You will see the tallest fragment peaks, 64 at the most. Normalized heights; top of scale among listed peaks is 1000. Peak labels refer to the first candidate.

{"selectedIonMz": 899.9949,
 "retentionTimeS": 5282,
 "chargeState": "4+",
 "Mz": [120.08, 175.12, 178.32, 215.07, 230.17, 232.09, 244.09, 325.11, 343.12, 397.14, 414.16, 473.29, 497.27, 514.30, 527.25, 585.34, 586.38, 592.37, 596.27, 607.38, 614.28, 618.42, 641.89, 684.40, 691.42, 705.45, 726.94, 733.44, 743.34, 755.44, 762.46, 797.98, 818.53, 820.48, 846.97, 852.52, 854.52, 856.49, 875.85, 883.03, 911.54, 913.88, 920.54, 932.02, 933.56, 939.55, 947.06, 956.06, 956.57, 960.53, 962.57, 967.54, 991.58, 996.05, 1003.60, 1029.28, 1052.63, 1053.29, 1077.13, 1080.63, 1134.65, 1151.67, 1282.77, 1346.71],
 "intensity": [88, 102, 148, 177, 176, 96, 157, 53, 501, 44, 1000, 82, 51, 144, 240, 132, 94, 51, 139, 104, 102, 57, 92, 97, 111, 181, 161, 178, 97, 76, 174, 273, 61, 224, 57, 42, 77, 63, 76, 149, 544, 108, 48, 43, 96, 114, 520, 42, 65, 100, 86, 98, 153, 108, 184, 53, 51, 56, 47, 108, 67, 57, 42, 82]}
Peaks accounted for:
* 175.12 = y1 +R
* 514.30 = y4 +PIE
* 585.34 = y5 +A
* 684.40 = y6 +V
* 755.44 = y7 +A
* 856.49 = y8 +T
* 607.38 = y9++ +K(tmt)
* 846.97 = y14++
* 932.02 = y16++ +GI
* 960.53 = y17++ +G
* 996.05 = y18++ +A
* 215.07 = b2 +(ac)-GD
* 343.12 = b3 +Q
* 414.16 = b4 +A
* 527.25 = b5 +L
* 614.28 = b6 +S
* 1346.71 = b10
* 497.27 = y4-NH3
* 1282.77 = y10-H3PO4
* 641.89 = y10-H3PO4++
* 691.42 = y11-H3PO4++
* 726.94 = y12-H3PO4++
* 762.46 = y13-H3PO4++
* 797.98 = y14-H3PO4++
* 854.52 = y15-H3PO4++
* 883.03 = y16-H3PO4++
* 911.54 = y17-H3PO4++
* 947.06 = y18-H3PO4++
* 1003.60 = y19-H3PO4++
* 1077.13 = y20-H3PO4++
* 1134.65 = y21-H3PO4++
* 325.11 = b3-H2O
* 397.14 = b4-NH3
* 596.27 = b6-H2O
* 743.34 = b7-H2O
* 244.09 = internal DQ
* 473.29 = internal K(tmt)D
* 586.38 = internal LK(tmt)D
* 618.42 = internal FLK(tmt)
* 705.45 = internal SFLK(tmt)
* 733.44 = internal FLK(tmt)D
* 120.08 = imm F
* 230.17 = tag ion
Likeliest peptide: (ac)-GDQALSFLK(tmt)DFLAGGIAAAVS(ph)K(tmt)TAVAPIER
How sure: near certain, 99%
Calculated monoisotopic mass: 3595.9421 Da | Precursor mass error: +2.3 ppm | Protein match: ADP/ATP translocase 1 (Slc25a4, P48962) | Taxon: Mus musculus | Precursor neutral mass: 3595.950 Da | Order not shown by the fragments: G1-D2, F7-D10, F11-L12, G15-I16, A17-S21, P27-E29

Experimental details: The sample under study is from Mus musculus. Tissue proteins extracted, trypsin digested, TMT 10-plex labeled and pooled; acetyl-lysine immunoaffinity enrichment, then TiO2 phosphopeptide enrichment of flow-through; 2D nanoLC-MS/MS on Dionex UltiMate 3000 with Orbitrap Fusion Lumos, MS2 quantification. The sample: strain: C57BL/6J; material: quadriceps muscle; extract: TiO2 phosphopeptide enrichment (acetyl-lysine flow-through); sex: male; mixed groups: young, aged, aged + Corylin, pooled reference. The digesting enzyme was trypsin. The mass spectrometer used for acquisition was Orbitrap Fusion Lumos.